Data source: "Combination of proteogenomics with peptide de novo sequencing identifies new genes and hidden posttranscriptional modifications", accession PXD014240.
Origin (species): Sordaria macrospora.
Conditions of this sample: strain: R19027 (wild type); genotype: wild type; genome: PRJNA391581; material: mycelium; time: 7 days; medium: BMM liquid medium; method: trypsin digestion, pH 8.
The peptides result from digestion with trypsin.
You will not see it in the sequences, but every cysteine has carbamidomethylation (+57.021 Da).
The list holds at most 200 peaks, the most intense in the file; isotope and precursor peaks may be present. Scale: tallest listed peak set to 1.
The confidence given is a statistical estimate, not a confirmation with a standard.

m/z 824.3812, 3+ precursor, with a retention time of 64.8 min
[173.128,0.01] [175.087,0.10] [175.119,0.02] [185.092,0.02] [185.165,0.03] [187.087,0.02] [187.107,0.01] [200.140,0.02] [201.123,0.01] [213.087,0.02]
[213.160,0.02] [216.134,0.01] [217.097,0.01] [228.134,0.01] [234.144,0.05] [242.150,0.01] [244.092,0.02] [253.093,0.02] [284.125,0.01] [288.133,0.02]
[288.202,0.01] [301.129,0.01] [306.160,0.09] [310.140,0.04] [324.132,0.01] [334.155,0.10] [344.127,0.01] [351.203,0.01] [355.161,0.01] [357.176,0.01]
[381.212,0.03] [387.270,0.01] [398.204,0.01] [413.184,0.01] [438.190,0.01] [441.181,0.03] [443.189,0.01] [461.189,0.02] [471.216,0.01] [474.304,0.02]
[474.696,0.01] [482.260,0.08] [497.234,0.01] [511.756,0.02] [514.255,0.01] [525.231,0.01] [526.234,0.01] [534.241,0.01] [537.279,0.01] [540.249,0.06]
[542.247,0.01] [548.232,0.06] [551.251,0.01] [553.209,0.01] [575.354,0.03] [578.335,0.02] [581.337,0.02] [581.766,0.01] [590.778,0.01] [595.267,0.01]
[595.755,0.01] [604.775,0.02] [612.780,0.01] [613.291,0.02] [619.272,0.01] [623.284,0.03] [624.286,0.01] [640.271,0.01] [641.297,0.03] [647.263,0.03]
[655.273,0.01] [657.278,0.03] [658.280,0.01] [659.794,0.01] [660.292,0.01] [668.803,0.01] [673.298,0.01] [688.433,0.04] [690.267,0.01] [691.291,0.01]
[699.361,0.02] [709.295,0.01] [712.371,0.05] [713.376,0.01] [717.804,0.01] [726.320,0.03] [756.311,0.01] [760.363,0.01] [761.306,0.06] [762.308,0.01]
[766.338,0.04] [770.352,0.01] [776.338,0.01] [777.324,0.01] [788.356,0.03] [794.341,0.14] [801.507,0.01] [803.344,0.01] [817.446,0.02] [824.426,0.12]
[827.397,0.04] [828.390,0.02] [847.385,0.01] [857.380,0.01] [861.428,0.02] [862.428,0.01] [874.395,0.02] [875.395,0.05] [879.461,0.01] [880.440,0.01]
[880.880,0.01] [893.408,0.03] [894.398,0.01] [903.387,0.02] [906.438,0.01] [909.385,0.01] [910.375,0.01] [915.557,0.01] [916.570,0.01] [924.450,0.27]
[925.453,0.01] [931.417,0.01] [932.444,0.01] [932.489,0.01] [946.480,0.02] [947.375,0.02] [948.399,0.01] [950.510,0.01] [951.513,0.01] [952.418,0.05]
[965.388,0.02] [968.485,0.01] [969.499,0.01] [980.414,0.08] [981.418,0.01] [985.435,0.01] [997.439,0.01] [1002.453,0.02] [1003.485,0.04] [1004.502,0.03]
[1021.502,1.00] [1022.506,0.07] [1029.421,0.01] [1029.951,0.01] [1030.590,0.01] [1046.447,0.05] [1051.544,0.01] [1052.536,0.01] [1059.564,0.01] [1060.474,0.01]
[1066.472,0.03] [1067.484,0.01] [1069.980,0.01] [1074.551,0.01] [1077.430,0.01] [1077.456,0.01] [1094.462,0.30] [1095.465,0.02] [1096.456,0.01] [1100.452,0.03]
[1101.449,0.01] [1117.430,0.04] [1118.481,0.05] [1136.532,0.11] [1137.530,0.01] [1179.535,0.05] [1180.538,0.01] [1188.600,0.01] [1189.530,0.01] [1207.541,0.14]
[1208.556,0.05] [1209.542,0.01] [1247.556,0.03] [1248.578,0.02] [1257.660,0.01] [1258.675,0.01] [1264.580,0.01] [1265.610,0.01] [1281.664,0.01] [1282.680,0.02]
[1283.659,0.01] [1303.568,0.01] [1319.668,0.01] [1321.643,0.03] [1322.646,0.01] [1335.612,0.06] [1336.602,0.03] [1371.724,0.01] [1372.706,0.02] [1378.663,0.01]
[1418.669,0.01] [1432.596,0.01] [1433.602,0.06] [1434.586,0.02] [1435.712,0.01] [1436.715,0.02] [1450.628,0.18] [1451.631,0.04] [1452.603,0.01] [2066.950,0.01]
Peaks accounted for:
| m/z | ion |
|---|---|
| 1021.50 | y9 |
| 1094.46 | b8 |
| 924.45 | y8 |
| 1450.63 | b11 |
| 794.34 | b6 |
| 1207.54 | b9 |
| 1136.53 | y10 |
| 334.16 | b2 |
| 306.16 | a2 |
| 482.26 | y4 |
| 980.41 | b7 |
| 1022.51 | y9 M+1 |
| 540.25 | internal PPDMV |
| 1335.61 | b10 |
| 1433.60 | b11-NH3 |
| 712.37 | y6 |
| 952.42 | a7 |
| 234.14 | y2 |
| 1003.49 | y9-H2O |
| 1451.63 | b11 M+1 |
| 827.40 | y7 |
| 310.14 | internal DPP |
| 766.34 | a6 |
| 641.30 | internal PPDMVT |
| 1247.56 | y11-NH3 |
| 657.28 | b5 |
| 381.21 | y3 |
| 441.18 | internal PPDM |
| 581.34 | y5 |
| 1095.47 | b8 M+1 |
| 461.19 | internal AHDH |
| 244.09 | internal QD |
| 185.09 | internal DP-CO |
| 253.09 | internal HD |
| 213.09 | internal DP |
| 200.14 | internal NL-CO |
| 2066.95 | y17 |
| 357.18 | internal LQD |
| 925.45 | y8 M+1 |
| 301.13 | internal WN |
| 542.25 | b4 |
| 242.15 | internal LQ |
| 1264.58 | y11 |
| 981.42 | b7 M+1 |
| 1077.43 | b8-NH3 |
| 228.13 | internal NL |
| 1137.53 | y10 M+1 |
| 438.19 | internal HWN |
| 216.13 | y2-H2O |
| 344.13 | internal PDM |
| 906.44 | y8-H2O |
| 658.28 | b5 M+1 |
| 595.27 | b9-H2O++ |
| 1060.47 | y18-H2O++ |
| 514.26 | a4 |
| 713.38 | y6 M+1 |
| 324.13 | internal AHD |
| 173.13 | internal VT-CO |
| 659.79 | b10-NH3++ |
| 1189.53 | b9-H2O |
| 201.12 | internal VT |
| 595.76 | b9-NH3++ |
Top hit: FWAHDHWNLQDPPDMVTFSK
Confidence in the match: almost certain
PTMs: none; Chemical formula: C115H155N29O31S; Theoretical neutral mass: 2470.1165 Da; Mass error: +2.2 ppm; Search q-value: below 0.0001; From protein: 4-aminobutyrate aminotransferase (SMACR_01953, A0A8S8ZN27); Protein's organism: Sordaria macrospora; Observed mass: 2470.122 Da